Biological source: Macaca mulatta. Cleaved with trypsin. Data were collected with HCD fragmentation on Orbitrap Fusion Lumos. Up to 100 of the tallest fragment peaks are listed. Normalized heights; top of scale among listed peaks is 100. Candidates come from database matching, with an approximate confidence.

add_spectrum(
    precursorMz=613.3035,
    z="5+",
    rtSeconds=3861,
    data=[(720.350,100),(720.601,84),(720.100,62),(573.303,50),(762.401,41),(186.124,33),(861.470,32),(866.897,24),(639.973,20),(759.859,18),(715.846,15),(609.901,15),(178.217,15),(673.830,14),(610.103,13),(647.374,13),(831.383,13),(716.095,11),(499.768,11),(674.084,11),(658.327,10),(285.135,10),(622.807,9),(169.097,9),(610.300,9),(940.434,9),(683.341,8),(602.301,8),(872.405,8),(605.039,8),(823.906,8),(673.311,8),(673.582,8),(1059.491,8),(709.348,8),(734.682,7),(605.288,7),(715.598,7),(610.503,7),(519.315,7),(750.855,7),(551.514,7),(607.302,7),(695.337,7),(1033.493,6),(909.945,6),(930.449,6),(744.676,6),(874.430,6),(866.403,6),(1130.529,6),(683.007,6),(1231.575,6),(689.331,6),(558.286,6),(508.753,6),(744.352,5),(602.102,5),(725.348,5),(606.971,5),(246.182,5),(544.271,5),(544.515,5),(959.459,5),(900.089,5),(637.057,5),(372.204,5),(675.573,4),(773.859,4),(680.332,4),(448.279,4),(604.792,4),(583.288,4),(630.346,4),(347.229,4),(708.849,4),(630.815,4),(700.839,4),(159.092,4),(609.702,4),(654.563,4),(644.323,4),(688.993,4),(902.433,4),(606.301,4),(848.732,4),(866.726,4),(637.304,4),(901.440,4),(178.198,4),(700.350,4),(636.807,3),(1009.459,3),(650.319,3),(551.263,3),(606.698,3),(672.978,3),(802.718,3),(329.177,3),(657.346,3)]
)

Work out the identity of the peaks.
246.182 → y2
347.229 → y3
448.279 → y4
519.315 → y5
647.374 → y6
762.401 → y7
861.470 → y8
499.768 → y9++
573.303 → y10++
630.815 → y11++
695.337 → y12++
759.859 → y13++
823.906 → y14++
874.430 → y15++
583.288 → y15+++
909.945 → y16++
606.971 → y16+++
683.007 → y18+++
802.718 → y21+++
186.124 → b2
372.204 → b3
657.346 → b5
329.177 → b5++
508.753 → b8++
558.286 → b9++
622.807 → b10++
658.327 → b11++
708.849 → b12++
959.459 → b16++
639.973 → b16+++
688.993 → b17+++
734.682 → b18+++
848.732 → b21+++
872.405 → b22+++
630.346 → y6-NH3
750.855 → y13-H2O++
901.440 → y16-NH3++
169.097 → b2-NH3
609.702 → precursor-H2O^5
609.901 → precursor-NH3^5
159.092 → immonium W
607.302 → y16+++ iso1
610.103 → precursor-NH3^5 iso1
610.300 → precursor-NH3^5 iso2
610.503 → precursor-NH3^5 iso3
683.341 → y18+++ iso1
689.331 → b17+++ iso1

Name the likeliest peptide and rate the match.
GKWERPFDVEATKEEDFHVDQATTVK
How sure: near certain

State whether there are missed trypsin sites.
Missed cleavages: 2; C-terminal to K2 and K13.